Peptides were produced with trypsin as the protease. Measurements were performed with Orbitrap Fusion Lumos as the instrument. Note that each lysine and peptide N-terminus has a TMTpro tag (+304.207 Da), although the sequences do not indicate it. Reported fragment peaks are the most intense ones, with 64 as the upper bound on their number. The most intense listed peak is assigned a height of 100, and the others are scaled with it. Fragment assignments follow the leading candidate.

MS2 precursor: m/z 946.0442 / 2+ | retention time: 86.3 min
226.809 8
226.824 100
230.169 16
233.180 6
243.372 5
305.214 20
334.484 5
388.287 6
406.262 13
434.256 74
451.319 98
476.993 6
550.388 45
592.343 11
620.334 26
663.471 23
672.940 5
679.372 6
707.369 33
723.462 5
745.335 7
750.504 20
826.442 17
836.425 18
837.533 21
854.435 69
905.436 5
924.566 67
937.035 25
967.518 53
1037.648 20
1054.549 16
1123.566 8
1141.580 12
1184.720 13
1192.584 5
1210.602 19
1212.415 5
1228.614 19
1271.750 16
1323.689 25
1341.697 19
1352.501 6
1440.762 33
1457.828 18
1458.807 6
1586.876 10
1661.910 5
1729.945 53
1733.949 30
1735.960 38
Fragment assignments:
ion	m/z
intact tag	305.214
a1	406.262
b1	434.256
y1	451.319
y2	550.388
a2	592.343
b2	620.334
y3	663.471
a3	679.372
b3	707.369
y4	750.504
a4	826.442
b4-H2O	836.425
y5	837.533
b4	854.435
y6	924.566
p-H2O²⁺	937.035
b5	967.518
y7	1037.648
b6	1054.549
b7-H2O	1123.566
b7	1141.580
y8	1184.720
b8-H2O	1210.602
b8	1228.614
y9	1271.750
b9-H2O	1323.689
b9	1341.697
b10	1440.762
y10	1457.828
Candidate: EWSFISSSLVK
Chance of being right: 0.99
Molecular formula: C76[13C]14H141N15[15N]4O24; Calculated mass: 1890.0748 Da; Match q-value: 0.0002